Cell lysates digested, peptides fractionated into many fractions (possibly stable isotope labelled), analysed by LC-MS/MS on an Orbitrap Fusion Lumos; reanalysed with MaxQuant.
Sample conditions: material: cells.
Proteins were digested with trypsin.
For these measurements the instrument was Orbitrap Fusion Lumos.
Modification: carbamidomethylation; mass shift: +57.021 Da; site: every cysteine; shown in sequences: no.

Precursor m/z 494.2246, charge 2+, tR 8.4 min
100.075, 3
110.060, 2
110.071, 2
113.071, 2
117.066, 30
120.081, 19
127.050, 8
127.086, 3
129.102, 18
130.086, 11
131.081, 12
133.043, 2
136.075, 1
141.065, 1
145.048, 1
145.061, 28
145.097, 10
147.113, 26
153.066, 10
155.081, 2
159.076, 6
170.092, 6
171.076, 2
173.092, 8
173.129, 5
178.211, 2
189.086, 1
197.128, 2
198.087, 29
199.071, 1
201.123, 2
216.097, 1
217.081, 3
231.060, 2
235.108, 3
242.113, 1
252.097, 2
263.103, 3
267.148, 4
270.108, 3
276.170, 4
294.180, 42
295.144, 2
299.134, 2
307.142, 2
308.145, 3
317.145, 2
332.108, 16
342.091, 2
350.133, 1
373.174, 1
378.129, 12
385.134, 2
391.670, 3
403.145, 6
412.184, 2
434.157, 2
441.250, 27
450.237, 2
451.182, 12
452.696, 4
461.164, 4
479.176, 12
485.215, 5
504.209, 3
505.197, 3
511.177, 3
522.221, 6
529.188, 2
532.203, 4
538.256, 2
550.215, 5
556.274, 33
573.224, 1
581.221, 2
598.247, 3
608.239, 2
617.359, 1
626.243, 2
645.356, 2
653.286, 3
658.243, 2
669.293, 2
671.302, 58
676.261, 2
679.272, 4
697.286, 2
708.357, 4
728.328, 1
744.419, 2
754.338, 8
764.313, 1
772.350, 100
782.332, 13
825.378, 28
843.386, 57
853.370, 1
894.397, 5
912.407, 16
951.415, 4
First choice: GSATDDFFK
Confidence in the match: 99%
PTMs: none | Formula: C44H62N10O16 | Monoisotopic mass: 986.4345 Da | Precursor mass error: +0.1 ppm | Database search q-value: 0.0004
Fragment matches:
a2 117.066
Imm-F 120.081
b2-H2O 127.050
y1-H2O 129.102
y1-NH3 130.086
SA-CO internal 131.081
SA-H2O internal 141.065
b2 145.061
AT-CO internal 145.097
y1 147.113
AT-H2O internal 155.081
SA internal 159.076
AT internal 173.092
TD-CO internal 189.086
b3-H2O 198.087
TD-H2O internal 199.071
b3 216.097
TD internal 217.081
DD internal 231.060
DF-CO internal 235.108
DF internal 263.103
FF-CO internal 267.148
y2-H2O 276.170
y2 294.180
FF internal 295.144
b4-H2O 299.134
b4 317.145
TDD internal 332.108
DDF internal 378.129
ATDD internal 403.145
y3 441.250
TDDF internal 479.176
prec-H2O++ 485.215
b6-H2O 529.188
y4 556.274
y5-H2O 653.286
y5 671.302
b7-H2O 676.261
y6-H2O 754.338
y6 772.350
y7-H2O 825.378
y7 843.386
y8-H2O 912.407